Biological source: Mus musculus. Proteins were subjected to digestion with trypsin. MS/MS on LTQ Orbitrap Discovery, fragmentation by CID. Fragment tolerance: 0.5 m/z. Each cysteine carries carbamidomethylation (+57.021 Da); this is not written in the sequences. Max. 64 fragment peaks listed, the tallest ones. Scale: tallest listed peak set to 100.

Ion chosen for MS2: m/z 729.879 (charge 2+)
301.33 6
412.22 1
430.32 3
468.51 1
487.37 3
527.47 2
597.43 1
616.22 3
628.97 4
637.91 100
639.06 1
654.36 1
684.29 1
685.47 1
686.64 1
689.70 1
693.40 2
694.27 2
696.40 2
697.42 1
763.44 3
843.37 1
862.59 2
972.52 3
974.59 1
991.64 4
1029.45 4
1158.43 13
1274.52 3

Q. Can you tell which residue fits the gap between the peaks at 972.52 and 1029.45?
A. The observed gap, 56.93, agrees with the residue mass of glycine (G), 57.02.

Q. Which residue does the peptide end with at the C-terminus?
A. K, lysine.

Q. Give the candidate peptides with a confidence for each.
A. AIPSVEVFEGEPGK [0.99]

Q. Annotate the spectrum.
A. 637.91 [y12++], 1158.43 [b11], 301.33 [y3], 1029.45 [b10], 991.64 [y9], 628.97 [y12-H2O++], 1274.52 [y12], 430.32 [y4], 763.44 [y7], 487.37 [y5], 972.52 [b9], 616.22 [y6], 694.27 [y13++], 696.40 [b7]

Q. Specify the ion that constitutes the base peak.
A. Peak m/z 637.91 -> y12++: the last 12 residues (PSVEVFEGEPGK), charge 2+.

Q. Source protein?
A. Peroxiredoxin-5, mitochondrial (Prdx5, P99029), residues 57 to 70.